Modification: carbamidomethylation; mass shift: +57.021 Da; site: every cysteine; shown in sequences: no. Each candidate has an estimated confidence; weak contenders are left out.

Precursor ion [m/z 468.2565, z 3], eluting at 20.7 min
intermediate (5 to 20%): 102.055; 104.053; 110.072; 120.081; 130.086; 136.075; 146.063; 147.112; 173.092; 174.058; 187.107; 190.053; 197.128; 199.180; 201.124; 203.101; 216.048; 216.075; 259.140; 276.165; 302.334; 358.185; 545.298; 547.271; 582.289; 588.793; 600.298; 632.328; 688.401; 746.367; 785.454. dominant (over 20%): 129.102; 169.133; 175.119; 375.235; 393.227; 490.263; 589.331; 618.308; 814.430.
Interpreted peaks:
- E immonium, 102.06
- internal PV-CO, 169.13
- y1, 175.12
- internal PV, 197.13
- internal VT, 201.12
- internal TT, 203.10
- y2-NH3, 259.14
- y2, 276.17
- b7++, 358.19
- y3, 375.24
- y7++, 393.23
- y4, 490.26
- b5, 547.27
- y5, 589.33
- b6-H2O, 600.30
- b6, 618.31
- y6, 688.40
- y7, 785.45
- b8, 814.43
Peptide: KSTTEAPVVDVTR
Confidence: high
Also possible: n/a
Molecular formula: C59H103N17O22 | Error: +0.9 ppm | Intensity explained: 70% | Backbone bonds with an ion: 8 of 12 | Source protein: LSU ribosomal protein L15P/L27a (QR46_3762, A0A132NQG2) | Location: 94-106 | Taxon: Giardia duodenalis | Neutral mass: 1401.748 Da

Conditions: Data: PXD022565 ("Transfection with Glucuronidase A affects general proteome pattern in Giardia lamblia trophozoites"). Origin (species): Giardia duodenalis assemblage B. Experimental condition: strain: WBC6; material: trophozoites; genotype: wild type (untransfected); medium: modified TYI-S-33. The digestion used trypsin. Instrument used: Q Exactive HF. Fragmentation used: HCD.